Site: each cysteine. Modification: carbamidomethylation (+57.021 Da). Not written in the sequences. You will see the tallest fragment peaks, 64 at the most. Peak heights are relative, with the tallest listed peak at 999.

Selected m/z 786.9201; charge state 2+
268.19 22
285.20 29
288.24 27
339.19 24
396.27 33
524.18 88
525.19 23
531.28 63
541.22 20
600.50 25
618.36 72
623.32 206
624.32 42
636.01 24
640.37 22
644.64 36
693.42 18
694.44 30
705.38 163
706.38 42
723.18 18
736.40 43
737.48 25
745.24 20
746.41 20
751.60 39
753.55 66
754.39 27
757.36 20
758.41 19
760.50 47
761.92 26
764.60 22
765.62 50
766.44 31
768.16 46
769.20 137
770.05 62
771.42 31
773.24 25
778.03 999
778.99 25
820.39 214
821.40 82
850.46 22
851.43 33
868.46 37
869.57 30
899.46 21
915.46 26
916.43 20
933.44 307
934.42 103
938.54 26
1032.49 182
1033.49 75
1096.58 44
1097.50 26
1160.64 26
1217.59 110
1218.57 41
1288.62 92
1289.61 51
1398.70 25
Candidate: QGVAGQVLDSSGSVIR 99%
Elemental formula: C65H113N21O24 | Mass error: -0.7 ppm | Precursor neutral mass: 1571.826 Da
Ions assigned:
268.19 22 b3-NH3+
285.20 29 b3+
288.24 27 y2+
339.19 24 b4-NH3+
396.27 33 b5-NH3+
524.18 88 b6-NH3+
525.19 23 b6-NH3+ iso1
531.28 63 y5+
541.22 20 b6+
600.50 25 n/a
618.36 72 y6+
623.32 206 b7-NH3+
624.32 42 b7-NH3+ iso1
636.01 24 n/a
640.37 22 b7+
644.64 36 n/a
693.42 18 n/a
694.44 30 y14++
705.38 163 y7+
706.38 42 y7+ iso1
723.18 18 n/a
736.40 43 b8-NH3+
737.48 25 b8-NH3+ iso1
745.24 20 n/a
746.41 20 n/a
751.60 39 n/a
753.55 66 n/a
754.39 27 n/a
757.36 20 n/a
758.41 19 n/a
760.50 47 n/a
761.92 26 n/a
764.60 22 n/a
765.62 50 n/a
766.44 31 n/a
768.16 46 n/a
769.20 137 n/a
770.05 62 n/a
771.42 31 n/a
773.24 25 n/a
778.03 999 p-H2O++
778.99 25 n/a
820.39 214 y8+
821.40 82 y8+ iso1
850.46 22 b9-H2O+
851.43 33 b9-NH3+
868.46 37 b9+
869.57 30 n/a
899.46 21 n/a
915.46 26 y9-H2O+
916.43 20 n/a
933.44 307 y9+
934.42 103 y9+ iso1
938.54 26 n/a
1032.49 182 y10+
1033.49 75 y10+ iso1
1096.58 44 n/a
1097.50 26 n/a
1160.64 26 y11+
1217.59 110 y12+
1218.57 41 y12+ iso1
1288.62 92 y13+
1289.61 51 y13+ iso1
1398.70 25 b15+

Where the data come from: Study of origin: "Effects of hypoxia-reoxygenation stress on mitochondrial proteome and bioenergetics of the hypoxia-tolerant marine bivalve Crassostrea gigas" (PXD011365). The sample comes from Magallana gigas. Experimental condition: material: gill mitochondria; extract: phosphoprotein-enriched mitochondrial proteins. Cleavage enzyme: trypsin. The fragment scans are low resolution (about ±0.5 m/z).